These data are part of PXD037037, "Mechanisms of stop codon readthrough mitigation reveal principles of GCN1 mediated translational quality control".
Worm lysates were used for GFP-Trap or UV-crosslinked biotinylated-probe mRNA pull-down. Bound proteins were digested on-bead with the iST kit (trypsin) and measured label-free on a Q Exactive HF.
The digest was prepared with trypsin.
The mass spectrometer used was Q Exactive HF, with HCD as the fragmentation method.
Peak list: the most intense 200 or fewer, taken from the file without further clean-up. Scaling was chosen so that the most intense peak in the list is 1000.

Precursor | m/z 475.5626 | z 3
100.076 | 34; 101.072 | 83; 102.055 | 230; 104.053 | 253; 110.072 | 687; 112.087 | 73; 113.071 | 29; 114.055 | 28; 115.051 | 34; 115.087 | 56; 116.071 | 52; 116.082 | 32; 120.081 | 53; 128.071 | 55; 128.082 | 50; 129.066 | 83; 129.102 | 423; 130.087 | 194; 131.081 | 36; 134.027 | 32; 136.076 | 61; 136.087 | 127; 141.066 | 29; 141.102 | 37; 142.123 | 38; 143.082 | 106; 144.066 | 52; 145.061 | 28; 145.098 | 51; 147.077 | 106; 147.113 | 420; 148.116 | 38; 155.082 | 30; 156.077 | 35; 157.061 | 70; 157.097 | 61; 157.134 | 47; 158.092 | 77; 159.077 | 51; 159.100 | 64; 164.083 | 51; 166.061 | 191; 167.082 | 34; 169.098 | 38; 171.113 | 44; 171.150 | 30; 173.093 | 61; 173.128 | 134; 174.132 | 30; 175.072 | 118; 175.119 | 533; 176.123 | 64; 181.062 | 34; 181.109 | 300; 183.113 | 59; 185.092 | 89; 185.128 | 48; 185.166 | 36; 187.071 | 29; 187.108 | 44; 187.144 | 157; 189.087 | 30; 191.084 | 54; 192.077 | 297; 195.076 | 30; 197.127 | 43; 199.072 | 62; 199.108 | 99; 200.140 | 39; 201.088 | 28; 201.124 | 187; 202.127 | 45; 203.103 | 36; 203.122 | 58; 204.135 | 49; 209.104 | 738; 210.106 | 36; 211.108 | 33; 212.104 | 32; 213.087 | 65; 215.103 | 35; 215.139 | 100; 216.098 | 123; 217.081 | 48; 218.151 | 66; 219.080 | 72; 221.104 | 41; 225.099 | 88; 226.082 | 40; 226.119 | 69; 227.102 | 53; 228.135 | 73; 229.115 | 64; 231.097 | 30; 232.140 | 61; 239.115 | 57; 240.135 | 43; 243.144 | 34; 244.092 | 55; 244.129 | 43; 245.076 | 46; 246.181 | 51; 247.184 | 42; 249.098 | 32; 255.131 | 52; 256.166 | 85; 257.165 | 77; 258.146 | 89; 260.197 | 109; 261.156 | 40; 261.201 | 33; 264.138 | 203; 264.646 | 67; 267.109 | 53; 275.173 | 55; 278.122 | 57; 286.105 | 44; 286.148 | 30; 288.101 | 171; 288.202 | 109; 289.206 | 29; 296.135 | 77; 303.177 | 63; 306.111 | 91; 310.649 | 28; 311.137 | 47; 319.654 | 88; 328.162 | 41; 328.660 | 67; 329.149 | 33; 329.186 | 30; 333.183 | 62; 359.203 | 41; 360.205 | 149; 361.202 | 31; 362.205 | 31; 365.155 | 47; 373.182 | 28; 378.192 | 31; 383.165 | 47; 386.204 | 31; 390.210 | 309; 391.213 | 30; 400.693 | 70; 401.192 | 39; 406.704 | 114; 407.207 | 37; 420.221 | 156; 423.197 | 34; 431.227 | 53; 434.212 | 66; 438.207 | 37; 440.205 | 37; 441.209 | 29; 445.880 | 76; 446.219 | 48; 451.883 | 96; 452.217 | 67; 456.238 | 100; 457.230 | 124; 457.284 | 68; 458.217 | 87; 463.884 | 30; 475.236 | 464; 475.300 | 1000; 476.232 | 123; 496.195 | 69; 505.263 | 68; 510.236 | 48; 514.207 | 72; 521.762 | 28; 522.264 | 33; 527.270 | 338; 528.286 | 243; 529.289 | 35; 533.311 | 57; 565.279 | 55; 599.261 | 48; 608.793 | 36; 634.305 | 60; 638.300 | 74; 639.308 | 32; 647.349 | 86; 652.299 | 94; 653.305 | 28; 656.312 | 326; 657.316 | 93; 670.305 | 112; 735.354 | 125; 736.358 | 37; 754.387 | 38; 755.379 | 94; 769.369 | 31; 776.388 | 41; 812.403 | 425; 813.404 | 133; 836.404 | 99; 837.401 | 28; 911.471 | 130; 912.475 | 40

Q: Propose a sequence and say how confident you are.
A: AHSSMVGVEHSQR (99%)

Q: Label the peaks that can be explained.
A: 175.119 y1; 303.177 y2; 390.210 y3; 527.270 y4; 264.138 y4^2; 656.312 y5; 328.660 y5^2; 755.379 y6; 378.192 y6^2; 812.403 y7; 406.704 y7^2; 911.471 y8; 456.238 y8^2; 521.762 y9^2; 565.279 y10^2; 608.793 y11^2; 451.883 y12^3; 209.104 b2; 296.135 b3; 383.165 b4; 514.207 b5; 670.305 b7; 769.369 b8; 158.092 y1-NH3; 286.148 y2-NH3; 373.182 y3-NH3; 255.131 y4-H2O^2; 638.300 y5-H2O; 319.654 y5-H2O^2; 278.122 b3-H2O; 365.155 b4-H2O; 496.195 b5-H2O; 181.109 a2; 129.102 int VG-CO; 147.077 int SS-CO; 157.061 int SS-H2O; 157.097 int VG; 175.072 int SS; 191.084 int SM-CO; 216.098 int SQ; 219.080 int SM; 225.099 int HS; 239.115 int EH-CO; 249.098 int EH-H2O; 256.166 int VGV; 267.109 int EH; 288.101 int SSM-H2O; 306.111 int SSM; 423.197 int GVEH; 101.072 immonium Q; 102.055 immonium E; 104.053 immonium M; 110.072 immonium H; 112.087 immonium R-NH3; 176.123 y1 M+1; 210.106 b2 M+1; 391.213 y3 M+1; 407.207 y7^2 M+1; 452.217 y12^3 M+1; 522.264 y9^2 M+1; 639.308 y5-H2O M+1; 657.316 y5 M+1; 813.404 y7 M+1; 912.475 y8 M+1